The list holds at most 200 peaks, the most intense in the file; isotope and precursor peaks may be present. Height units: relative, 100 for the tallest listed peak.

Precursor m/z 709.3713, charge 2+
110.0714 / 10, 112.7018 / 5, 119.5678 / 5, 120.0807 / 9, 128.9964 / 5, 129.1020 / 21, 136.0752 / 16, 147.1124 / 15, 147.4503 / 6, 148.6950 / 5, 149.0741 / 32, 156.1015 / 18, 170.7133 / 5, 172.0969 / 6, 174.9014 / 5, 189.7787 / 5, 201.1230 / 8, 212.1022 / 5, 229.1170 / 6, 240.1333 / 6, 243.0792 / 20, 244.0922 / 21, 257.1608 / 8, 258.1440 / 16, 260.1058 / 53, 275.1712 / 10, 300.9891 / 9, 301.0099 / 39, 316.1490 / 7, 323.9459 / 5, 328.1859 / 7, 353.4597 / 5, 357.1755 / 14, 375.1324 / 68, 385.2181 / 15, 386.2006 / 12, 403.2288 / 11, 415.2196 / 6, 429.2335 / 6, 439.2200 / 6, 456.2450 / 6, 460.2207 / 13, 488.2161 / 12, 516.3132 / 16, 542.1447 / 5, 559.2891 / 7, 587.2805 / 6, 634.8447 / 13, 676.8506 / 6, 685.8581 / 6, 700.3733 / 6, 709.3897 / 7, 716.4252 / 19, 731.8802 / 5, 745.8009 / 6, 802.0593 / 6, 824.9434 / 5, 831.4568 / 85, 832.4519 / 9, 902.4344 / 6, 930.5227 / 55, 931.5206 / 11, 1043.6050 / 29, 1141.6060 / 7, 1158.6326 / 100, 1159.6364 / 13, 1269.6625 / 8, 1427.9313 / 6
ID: MQDLVDK[Lactyl]LQQK
Reliability: 0.90
Next best: none
Calculated mass: 1416.7283 Da
Bond coverage: 9 of 10
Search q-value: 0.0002
Stretches of unproven order: M1-Q2
Fragment ions: 1158.6326 y9, 831.4568 y6, 375.1324 b3, 930.5227 y7, 260.1058 b2, 1043.6050 y8, 129.1020 y1-H2O, 244.0922 internal QD, 243.0792 b2-NH3, 716.4252 y5, 516.3132 y4, 258.1440 y2-NH3, 147.1124 y1, 385.2181 y3-H2O, 357.1755 internal QDL, 460.2207 a4, 1159.6364 y9 isotope, 634.8447 y10-H2O++, 488.2161 b4, 386.2006 y3-NH3, 403.2288 y3, 931.5206 y7 isotope, 275.1712 y2, 257.1608 y2-H2O, 201.1230 internal DL-CO, 1269.6625 y10-NH3, 559.2891 a5, 316.1490 internal DK[Lactyl], 1141.6060 y9-NH3, 328.1859 internal DLV, 456.2450 internal QDLV, 587.2805 b5, 229.1170 internal DL, 429.2335 internal DK[Lactyl]L, 902.4344 b7, 415.2196 internal VDK[Lactyl]

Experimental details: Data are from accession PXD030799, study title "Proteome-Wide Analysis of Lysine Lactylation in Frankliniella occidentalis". The sample was taken from Frankliniella sp. BIOUG14947-G11. Survey of lysine lactylation across the proteome of the western flower thrips, a vector of plant viruses. Whole thrips proteins were digested and lactylated peptides were enriched with an anti-lactyllysine antibody; there are no experimental groups. Whole thrips ground in liquid nitrogen, urea lysis, TCA precipitation, trypsin digestion, anti-L-lactyllysine antibody immunoaffinity enrichment; nanoLC reversed-phase C18, 60 min gradient, Orbitrap data-dependent MS/MS (HCD). Sample details: material: whole insect; extract: anti-lactyllysine immunoaffinity enrichment. Protease for the digest: trypsin. The peptide ions were fragmented by HCD; the mass spectrometer was Q Exactive HF.